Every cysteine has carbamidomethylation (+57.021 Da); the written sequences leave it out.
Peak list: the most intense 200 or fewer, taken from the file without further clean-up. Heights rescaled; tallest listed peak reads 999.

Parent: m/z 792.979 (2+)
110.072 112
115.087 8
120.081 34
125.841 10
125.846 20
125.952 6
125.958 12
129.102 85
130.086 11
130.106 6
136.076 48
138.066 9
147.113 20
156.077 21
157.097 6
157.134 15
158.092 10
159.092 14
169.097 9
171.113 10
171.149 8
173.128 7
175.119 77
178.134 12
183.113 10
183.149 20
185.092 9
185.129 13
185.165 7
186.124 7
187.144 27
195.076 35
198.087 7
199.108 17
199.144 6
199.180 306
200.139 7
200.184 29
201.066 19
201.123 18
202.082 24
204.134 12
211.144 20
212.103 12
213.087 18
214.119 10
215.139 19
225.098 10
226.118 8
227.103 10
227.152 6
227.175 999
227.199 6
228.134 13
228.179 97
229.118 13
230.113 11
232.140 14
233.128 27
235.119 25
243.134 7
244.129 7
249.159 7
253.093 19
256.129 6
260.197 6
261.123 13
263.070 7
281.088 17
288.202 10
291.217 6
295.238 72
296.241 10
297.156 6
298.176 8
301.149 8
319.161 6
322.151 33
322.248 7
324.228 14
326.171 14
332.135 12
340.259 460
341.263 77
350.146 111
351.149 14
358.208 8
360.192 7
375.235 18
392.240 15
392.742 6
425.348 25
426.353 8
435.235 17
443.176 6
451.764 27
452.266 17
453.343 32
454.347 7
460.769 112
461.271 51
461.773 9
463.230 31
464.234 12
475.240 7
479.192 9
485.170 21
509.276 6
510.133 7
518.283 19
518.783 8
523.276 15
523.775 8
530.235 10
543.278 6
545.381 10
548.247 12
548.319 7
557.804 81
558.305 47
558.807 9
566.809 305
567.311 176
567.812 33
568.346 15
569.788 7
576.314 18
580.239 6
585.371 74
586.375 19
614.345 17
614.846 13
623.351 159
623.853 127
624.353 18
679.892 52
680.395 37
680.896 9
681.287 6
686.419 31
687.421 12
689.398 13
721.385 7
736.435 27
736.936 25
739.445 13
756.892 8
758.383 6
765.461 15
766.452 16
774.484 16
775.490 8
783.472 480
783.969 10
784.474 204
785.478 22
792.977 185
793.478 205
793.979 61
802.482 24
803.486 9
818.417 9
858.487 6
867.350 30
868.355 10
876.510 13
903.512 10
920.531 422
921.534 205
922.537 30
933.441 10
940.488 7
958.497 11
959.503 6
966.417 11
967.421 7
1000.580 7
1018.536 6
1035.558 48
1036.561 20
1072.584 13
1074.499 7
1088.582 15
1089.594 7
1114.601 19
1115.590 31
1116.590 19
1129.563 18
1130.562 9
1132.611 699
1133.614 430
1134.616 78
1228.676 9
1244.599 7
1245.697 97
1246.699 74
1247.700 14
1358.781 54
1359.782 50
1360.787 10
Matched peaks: y1 +R (175.119); y2 +L (288.202); y3 +S (375.235); y5 +PL (585.371); y6 +T (686.419); y7 +P (783.472); y7^2+ (392.240); y8 +H (920.531); y8^2+ (460.769); y9 +D (1035.558); y9^2+ (518.283); y10 +P (1132.611); y10^2+ (566.809); y11 +L (1245.697); y11^2+ (623.351); y12 +I (1358.781); y12^2+ (679.892); y13^2+ +L (736.435); b2 +IL (227.175); b3 +I (340.259); b4 +L (453.343); b7 +PDH (802.482); b9 +PT (1000.580); y1-NH3 (158.092); y3-NH3 (358.208); y5-NH3 (568.346); y7-H2O (765.461); y7-NH3 (766.452); y8-NH3 (903.512); y8-H2O^2+ (451.764); y9-NH3 (1018.536); y9-H2O^2+ (509.276); y10-H2O (1114.601); y10-NH3 (1115.590); y10-H2O^2+ (557.804); y11-NH3 (1228.676); y11-H2O^2+ (614.345); b3-H2O (322.248); a2 (199.180); a4 (425.348); a7 (774.484); precursor^2+ (792.977); internal-PT-CO (171.113); internal-LS-CO (173.128); internal-LS-H2O (183.113); internal-LP-CO (183.149); internal-PD-CO (185.092); internal-PT (199.108); internal-LS (201.123); internal-LP (211.144); internal-PD (213.087); internal-DH-CO (225.098); internal-HP (235.119); internal-DH (253.093); internal-PLS (298.176); internal-ILP (324.228); internal-LPD (326.171); internal-PDH (350.146); internal-LPDH (463.230); internal-PDHPT (548.247); immonium H (110.072); a2 iso1 (200.184); b2 iso1 (228.179); b3 iso1 (341.263); internal-PDH iso1 (351.149); y7^2+ iso1 (392.742); a4 iso1 (426.353); y8-H2O^2+ iso1 (452.266); b4 iso1 (454.347); y8^2+ iso1 (461.271); y8^2+ iso2 (461.773); internal-LPDH iso1 (464.234); y9^2+ iso1 (518.783); y10-H2O^2+ iso1 (558.305); y10-H2O^2+ iso2 (558.807); y10^2+ iso1 (567.311); y10^2+ iso2 (567.812); y5 iso1 (586.375); y11-H2O^2+ iso1 (614.846); y11^2+ iso1 (623.853); y11^2+ iso2 (624.353); y12^2+ iso1 (680.395); y12^2+ iso2 (680.896); y6 iso1 (687.421); y13^2+ iso1 (736.936); a7 iso1 (775.490); y7 iso1 (784.474); y7 iso2 (785.478); precursor^2+ iso1 (793.478); precursor^2+ iso2 (793.979); b7 iso1 (803.486); y8 iso1 (921.534); y8 iso2 (922.537); y9 iso1 (1036.561); y10-NH3 iso1 (1116.590); y10 iso1 (1133.614); y10 iso2 (1134.616); y11 iso1 (1246.699); y11 iso2 (1247.700); y12 iso1 (1359.782); y12 iso2 (1360.787)
ID: ILILPDHPTPLSLR
Estimated probability: 0.99
Elemental formula: C74H125N19O19; Intensity explained: 86%; Bonds covered: 12 of 13; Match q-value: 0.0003; From protein: Proposed homoserine kinase (Cthe_1292, A3DEZ5); Protein's organism: Acetivibrio thermocellus; Stretches of unproven order: P10-L11

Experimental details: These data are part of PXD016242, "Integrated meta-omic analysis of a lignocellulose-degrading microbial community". A cellulose-degrading, methane-producing microbial consortium (SEM1b) enriched from a biogas reactor was grown on spruce cellulose and sampled over its life cycle at eight time points in triplicate flasks. Metaproteomics, with metatranscriptomics and metabolomics, was used to estimate absolute protein and RNA levels and protein-to-RNA ratios per population over time. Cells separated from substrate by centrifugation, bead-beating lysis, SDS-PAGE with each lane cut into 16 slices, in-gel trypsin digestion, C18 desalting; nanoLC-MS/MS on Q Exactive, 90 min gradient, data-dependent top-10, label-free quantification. Recorded for this sample: organism: SEM1b microbial consortium (Ruminiclostridium thermocellum, Coprothermobacter proteolyticus, Methanothermobacter thermautotrophicus and others); material: cells from culture; medium: spruce cellulose medium; time: 23 h. Enzymatic digestion was performed using trypsin. MS2 spectra: HCD, acquired on Q Exactive.